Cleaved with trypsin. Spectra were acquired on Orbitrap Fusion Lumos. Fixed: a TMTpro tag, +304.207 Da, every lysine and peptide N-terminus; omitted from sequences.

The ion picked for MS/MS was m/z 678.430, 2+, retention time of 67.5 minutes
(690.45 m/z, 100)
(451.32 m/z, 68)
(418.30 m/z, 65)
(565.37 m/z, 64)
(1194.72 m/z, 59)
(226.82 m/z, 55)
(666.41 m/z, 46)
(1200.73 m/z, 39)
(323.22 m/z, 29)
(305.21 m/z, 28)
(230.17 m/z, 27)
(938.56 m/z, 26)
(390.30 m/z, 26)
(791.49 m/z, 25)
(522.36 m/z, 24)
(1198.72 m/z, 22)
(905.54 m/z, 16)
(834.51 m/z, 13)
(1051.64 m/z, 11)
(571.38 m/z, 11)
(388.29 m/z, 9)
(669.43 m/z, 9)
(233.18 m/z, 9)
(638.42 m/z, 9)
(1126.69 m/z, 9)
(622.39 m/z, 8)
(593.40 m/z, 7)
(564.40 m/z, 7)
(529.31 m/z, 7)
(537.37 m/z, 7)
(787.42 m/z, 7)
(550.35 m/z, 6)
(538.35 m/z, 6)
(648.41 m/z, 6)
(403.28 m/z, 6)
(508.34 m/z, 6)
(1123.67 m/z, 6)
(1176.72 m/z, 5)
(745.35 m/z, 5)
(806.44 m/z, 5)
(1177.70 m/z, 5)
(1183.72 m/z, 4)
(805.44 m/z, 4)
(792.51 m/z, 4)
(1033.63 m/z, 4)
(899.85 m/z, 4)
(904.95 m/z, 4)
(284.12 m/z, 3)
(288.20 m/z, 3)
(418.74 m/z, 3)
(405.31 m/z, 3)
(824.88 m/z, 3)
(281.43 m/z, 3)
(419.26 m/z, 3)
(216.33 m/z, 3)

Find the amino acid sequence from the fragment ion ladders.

The precursor ion (m/z 678.430, charge 2+) has a neutral mass of 1354.845 Da.

From a start of water plus a proton (19.018), the y ions read from the C-terminal end:
y1 451.32: +432.30 = K(+304.21)
y2 522.36: +71.04 = A
y3 593.40: +71.04 = A
y4 690.45: +97.05 = P
y5 791.49: +101.04 = T
y6 938.56: +147.07 = F
Going from the last y ion to the whole peptide (MH+): 417.29 = L/I with the terminal +304.21

b series | from N-terminus | start H+ (1.007):
b1 418.30: +417.29 = L/I with the terminal +304.21
b2 565.37: +147.07 = F
b3 666.41: +101.04 = T
b5 834.51: +168.10 = a gap that fits A + P (order open)
b6 905.54: +71.03 = A
(MH+ - H2O) less the final b ion: 432.30 = K(+304.21)

For the matched peptide, LFTPAAK, the calculated mass is 1354.847 Da. The ladders do not distinguish L from I.

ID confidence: very strong
Annotated peaks: cleaved tag at 305.21, a1 at 390.30, b1 at 418.30, y1 at 451.32, y2 at 522.36, a2 at 537.37, b2 at 565.37, y3 at 593.40, a3 at 638.42, b3-H2O at 648.41, b3 at 666.41, p-H2O²⁺ at 669.43, y4 at 690.45, y5 at 791.49, b5 at 834.51, b6 at 905.54, y6 at 938.56